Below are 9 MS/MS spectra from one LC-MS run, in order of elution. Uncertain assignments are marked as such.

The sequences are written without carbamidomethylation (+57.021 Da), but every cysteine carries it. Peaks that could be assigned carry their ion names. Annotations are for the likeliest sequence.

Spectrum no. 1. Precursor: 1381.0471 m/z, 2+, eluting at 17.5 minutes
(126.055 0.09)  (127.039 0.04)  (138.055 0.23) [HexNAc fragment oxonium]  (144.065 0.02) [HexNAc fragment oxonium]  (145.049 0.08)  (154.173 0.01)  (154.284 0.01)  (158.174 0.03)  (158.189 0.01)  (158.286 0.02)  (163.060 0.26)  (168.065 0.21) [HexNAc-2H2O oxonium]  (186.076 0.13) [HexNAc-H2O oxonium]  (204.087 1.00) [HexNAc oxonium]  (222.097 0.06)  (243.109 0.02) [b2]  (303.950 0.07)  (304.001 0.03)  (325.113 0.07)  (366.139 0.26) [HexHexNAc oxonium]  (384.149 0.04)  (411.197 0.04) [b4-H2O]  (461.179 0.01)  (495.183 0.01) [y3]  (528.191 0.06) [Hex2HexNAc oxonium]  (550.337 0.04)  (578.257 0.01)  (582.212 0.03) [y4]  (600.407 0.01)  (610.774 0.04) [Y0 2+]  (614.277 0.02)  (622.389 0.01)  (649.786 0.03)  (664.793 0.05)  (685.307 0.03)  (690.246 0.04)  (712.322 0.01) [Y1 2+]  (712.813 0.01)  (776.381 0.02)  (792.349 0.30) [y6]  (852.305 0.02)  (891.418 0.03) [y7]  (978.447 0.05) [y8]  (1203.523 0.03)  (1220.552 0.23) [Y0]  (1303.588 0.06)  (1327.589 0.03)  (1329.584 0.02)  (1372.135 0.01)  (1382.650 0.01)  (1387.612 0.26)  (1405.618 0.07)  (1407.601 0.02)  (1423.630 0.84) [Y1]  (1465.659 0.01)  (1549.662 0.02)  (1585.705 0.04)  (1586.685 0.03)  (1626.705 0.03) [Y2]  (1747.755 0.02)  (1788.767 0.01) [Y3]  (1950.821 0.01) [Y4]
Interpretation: N(+1540.53)QSVPLSCCR (fairly confident)
Mods: an N-glycan of composition HexNAc2Hex7 on N1
Chemical formula: C105H177N19O62S2
Mass error: +2.7 ppm
Matched intensity: 67%
Bonds covered: 5 of 9
Protein's organism: Homo sapiens

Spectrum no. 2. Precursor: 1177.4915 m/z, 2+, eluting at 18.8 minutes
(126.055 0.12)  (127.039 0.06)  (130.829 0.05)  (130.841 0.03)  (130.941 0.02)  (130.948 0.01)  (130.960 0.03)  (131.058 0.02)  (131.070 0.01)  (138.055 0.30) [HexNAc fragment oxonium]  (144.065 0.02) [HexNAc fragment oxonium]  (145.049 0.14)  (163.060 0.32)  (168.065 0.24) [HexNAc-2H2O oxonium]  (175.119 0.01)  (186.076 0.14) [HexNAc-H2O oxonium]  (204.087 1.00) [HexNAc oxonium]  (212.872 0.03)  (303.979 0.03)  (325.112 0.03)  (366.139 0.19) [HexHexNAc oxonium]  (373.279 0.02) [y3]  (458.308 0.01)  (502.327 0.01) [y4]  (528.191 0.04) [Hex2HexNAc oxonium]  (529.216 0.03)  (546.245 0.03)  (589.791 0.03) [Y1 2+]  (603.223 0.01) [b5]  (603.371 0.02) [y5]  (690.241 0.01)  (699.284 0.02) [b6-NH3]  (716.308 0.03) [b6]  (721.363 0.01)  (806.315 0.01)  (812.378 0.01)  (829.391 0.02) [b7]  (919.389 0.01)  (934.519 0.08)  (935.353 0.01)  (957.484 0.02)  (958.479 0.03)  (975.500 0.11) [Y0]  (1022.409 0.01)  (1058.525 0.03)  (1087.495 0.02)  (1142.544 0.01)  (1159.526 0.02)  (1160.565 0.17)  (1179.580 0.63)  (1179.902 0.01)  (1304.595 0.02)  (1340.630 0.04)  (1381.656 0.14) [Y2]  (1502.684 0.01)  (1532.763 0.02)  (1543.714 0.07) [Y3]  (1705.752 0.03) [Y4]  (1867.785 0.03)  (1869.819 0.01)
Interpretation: EN(+1378.48)ETEIIK (fairly confident)
Mods: an N-glycan of composition HexNAc2Hex6 on N2
Chemical formula: C93H156N12O57
Mass error: +0.3 ppm
Matched intensity: 52%
Bonds covered: 5 of 7

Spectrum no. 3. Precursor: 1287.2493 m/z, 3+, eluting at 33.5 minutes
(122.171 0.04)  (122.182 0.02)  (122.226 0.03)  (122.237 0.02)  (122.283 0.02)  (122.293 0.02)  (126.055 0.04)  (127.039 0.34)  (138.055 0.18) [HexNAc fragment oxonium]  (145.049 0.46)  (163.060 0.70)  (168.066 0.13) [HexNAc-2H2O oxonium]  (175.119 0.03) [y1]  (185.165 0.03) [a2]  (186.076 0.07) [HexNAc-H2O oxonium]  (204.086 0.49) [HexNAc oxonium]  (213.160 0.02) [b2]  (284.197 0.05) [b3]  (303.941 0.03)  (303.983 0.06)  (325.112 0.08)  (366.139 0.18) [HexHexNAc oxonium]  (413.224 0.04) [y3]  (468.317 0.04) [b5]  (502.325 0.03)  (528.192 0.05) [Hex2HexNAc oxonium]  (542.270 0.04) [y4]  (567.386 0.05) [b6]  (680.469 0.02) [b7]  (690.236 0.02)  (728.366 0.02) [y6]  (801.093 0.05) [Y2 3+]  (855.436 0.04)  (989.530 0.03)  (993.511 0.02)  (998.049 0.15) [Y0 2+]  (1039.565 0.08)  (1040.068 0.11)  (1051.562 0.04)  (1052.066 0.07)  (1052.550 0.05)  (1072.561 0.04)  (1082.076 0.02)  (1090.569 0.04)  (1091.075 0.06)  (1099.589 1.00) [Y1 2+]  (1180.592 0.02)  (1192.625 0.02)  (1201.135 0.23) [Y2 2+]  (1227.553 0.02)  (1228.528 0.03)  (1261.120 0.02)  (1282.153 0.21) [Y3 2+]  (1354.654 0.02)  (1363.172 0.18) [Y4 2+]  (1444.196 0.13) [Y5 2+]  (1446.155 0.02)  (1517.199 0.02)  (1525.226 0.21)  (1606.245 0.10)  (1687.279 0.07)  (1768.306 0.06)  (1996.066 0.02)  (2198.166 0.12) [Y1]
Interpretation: LVALAVIDEKN(+1864.63)TSVEHTR (fairly confident)
Mods: an N-glycan of composition HexNAc2Hex9 on N11
Chemical formula: C156H263N27O84
Mass error: +3.2 ppm
Matched intensity: 53%
Bonds covered: 9 of 17
Protein's organism: Homo sapiens

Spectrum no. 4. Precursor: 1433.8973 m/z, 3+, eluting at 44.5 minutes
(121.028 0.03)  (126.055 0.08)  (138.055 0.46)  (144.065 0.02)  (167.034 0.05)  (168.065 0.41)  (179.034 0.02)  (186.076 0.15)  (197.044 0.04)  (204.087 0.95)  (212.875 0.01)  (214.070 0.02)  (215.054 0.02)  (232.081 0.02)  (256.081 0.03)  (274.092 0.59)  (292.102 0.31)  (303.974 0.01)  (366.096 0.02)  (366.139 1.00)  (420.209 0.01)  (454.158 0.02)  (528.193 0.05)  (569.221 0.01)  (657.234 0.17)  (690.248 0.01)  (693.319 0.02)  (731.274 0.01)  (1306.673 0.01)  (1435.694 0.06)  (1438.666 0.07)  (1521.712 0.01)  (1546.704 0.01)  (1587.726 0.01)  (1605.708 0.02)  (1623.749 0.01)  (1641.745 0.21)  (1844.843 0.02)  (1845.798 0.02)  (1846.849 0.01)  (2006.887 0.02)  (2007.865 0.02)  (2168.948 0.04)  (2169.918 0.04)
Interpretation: none found

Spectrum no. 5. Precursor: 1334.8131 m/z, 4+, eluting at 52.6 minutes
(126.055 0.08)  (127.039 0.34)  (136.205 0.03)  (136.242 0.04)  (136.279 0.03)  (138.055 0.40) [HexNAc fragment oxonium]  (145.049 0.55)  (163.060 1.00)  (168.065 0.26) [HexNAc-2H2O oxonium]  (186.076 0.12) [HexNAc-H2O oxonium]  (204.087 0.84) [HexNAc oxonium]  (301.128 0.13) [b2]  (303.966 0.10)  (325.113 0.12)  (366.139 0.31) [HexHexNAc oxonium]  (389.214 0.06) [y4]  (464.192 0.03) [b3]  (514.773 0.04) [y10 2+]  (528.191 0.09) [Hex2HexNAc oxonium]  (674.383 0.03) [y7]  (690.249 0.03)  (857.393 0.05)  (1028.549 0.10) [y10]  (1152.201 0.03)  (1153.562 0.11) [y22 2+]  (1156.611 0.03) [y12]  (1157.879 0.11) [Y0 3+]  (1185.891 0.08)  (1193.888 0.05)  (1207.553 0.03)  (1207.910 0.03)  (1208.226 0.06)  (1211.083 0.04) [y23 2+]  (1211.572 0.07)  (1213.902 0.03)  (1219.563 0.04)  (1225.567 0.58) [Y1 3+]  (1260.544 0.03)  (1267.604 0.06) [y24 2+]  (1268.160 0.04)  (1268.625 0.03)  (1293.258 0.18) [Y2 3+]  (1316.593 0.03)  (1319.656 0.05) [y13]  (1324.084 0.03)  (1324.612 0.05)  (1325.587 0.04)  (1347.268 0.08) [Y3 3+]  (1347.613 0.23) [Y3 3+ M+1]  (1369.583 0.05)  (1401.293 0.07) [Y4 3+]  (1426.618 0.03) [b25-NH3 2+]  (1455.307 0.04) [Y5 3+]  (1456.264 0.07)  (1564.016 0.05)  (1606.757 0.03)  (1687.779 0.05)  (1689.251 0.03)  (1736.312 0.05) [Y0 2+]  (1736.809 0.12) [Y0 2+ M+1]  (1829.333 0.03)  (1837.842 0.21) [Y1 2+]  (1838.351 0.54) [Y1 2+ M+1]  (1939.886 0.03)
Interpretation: YHYN(+1864.63)CSLLDGTQLFTSHDYGAPQEATLGANK (fairly confident)
Mods: an N-glycan of composition HexNAc2Hex9 on N4
Chemical formula: C222H339N43O106S
Mass error: +1.0 ppm
Matched intensity: 59%
Bonds covered: 10 of 30
Protein's organism: Homo sapiens

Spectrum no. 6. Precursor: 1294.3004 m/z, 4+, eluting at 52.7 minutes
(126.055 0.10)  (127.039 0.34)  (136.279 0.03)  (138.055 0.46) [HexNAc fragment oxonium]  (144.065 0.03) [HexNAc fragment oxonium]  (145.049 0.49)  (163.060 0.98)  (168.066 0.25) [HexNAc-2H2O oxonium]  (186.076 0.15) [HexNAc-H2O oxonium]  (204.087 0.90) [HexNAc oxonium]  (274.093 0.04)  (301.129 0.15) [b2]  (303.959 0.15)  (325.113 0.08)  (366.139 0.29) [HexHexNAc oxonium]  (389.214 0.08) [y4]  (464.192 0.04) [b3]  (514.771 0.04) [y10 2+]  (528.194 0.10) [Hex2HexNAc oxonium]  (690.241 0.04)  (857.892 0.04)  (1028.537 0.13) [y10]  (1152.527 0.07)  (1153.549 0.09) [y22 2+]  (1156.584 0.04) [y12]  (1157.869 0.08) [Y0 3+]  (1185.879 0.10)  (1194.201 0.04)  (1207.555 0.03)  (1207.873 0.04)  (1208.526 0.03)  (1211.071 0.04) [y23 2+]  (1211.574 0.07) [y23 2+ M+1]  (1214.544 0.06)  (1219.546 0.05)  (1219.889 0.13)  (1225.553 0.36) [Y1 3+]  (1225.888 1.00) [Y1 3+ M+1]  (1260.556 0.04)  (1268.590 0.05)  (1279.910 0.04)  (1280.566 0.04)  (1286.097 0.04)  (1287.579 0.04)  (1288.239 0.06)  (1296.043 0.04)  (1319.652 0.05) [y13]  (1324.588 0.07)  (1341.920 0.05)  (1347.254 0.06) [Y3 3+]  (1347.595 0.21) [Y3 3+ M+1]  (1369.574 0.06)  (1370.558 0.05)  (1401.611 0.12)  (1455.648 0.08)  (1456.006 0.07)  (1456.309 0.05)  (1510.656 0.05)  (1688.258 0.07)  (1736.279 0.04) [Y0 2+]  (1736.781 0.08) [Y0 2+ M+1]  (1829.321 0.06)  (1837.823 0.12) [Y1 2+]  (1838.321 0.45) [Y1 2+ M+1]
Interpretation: YHYN(+1702.58)CSLLDGTQLFTSHDYGAPQEATLGANK (fairly confident)
Mods: an N-glycan of composition HexNAc2Hex8 on N4
Chemical formula: C216H329N43O101S
Mass error: +1.4 ppm
Matched intensity: 58%
Bonds covered: 8 of 30
Protein's organism: Homo sapiens

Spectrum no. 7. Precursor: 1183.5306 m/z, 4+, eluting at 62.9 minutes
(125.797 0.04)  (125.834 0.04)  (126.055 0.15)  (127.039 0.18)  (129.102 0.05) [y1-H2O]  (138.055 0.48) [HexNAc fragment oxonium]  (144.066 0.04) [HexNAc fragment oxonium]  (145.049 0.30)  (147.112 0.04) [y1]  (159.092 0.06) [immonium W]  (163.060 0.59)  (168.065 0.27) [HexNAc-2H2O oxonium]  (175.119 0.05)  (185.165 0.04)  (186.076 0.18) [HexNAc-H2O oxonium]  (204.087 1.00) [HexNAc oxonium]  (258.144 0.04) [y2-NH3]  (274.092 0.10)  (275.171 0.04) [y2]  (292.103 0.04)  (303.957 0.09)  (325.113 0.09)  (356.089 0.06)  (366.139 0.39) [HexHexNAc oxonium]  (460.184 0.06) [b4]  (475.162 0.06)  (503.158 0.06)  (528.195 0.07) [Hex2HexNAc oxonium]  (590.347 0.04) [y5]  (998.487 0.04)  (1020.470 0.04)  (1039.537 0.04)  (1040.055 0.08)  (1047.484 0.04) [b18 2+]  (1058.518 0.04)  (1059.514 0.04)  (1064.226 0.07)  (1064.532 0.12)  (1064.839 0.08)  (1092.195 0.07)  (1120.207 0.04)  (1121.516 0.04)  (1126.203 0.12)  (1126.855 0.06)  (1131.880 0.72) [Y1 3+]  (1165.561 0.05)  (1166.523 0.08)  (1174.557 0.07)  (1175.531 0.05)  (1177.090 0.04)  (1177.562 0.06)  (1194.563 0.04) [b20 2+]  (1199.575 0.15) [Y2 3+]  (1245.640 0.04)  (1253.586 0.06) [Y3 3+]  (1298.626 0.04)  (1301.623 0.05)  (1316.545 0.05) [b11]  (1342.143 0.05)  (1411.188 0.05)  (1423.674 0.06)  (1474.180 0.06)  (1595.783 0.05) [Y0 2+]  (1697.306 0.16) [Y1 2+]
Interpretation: DTWGLSDEHFQPRPEAVQFFNVTTLQK with an N-glycan of about 1541 Da, composition not settled (fairly confident)

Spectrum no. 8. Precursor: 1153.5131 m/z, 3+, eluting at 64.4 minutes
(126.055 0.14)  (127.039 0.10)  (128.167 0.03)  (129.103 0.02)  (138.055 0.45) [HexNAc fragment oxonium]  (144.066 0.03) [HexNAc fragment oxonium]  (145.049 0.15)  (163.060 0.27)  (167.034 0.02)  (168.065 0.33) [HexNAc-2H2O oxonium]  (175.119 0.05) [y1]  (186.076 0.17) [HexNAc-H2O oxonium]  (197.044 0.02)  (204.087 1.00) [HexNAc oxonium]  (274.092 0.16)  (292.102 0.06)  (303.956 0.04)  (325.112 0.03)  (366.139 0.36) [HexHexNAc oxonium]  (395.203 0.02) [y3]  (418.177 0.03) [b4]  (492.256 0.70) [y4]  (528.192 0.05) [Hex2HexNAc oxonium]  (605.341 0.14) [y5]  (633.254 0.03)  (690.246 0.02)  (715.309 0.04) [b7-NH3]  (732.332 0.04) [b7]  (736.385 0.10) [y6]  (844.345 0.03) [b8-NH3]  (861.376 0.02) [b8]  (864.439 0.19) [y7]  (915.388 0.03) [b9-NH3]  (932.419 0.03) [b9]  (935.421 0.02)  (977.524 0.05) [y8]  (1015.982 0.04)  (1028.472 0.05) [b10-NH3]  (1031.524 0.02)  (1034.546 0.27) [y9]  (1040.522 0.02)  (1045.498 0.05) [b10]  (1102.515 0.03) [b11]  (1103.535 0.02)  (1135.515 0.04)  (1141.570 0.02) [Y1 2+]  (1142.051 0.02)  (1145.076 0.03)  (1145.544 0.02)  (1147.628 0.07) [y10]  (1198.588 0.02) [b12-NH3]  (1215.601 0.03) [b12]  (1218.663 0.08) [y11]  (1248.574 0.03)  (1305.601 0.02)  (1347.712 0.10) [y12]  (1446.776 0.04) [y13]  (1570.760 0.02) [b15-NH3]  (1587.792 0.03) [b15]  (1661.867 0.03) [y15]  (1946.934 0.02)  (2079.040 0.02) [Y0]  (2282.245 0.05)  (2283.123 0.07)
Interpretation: AMNTSQVEALGIQMLPGYR plus an N-glycan near 1378 Da; its composition is open, taking the precursor as the M+1 isotope peak (fairly confident)

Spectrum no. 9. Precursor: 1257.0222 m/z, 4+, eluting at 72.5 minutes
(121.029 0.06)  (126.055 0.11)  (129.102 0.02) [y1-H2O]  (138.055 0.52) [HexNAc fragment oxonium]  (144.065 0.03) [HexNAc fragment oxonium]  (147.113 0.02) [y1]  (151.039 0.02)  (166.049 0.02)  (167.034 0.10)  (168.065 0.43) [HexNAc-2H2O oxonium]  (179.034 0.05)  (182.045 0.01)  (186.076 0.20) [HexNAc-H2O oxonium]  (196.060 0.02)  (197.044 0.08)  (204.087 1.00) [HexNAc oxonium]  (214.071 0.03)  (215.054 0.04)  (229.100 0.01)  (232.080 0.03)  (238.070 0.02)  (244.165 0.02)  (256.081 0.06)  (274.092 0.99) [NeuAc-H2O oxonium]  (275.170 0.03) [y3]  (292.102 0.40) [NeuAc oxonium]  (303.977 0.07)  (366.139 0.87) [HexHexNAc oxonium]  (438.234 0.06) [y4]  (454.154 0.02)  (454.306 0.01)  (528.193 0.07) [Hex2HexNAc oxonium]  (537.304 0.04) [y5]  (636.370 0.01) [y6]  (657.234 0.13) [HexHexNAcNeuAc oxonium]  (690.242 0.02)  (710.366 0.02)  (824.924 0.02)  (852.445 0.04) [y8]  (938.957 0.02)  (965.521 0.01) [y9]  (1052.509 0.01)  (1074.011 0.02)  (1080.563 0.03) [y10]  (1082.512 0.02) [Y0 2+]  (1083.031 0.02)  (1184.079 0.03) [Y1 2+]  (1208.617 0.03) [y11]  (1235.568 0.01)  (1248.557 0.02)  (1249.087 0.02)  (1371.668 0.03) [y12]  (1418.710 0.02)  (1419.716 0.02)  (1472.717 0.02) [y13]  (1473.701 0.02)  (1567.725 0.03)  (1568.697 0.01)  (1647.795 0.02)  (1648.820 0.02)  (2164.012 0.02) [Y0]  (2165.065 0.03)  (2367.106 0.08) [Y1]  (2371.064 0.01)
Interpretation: SITFNETYQDISEVVYGAK, glycosylated (about 2861 Da of glycan, composition uncertain) (fairly confident)

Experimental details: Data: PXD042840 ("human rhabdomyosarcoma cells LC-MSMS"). Source species: Homo sapiens. The sample: run type: blank. Digestion: trypsin. Tandem mass spectra were obtained on Q Exactive HF by means of HCD fragmentation.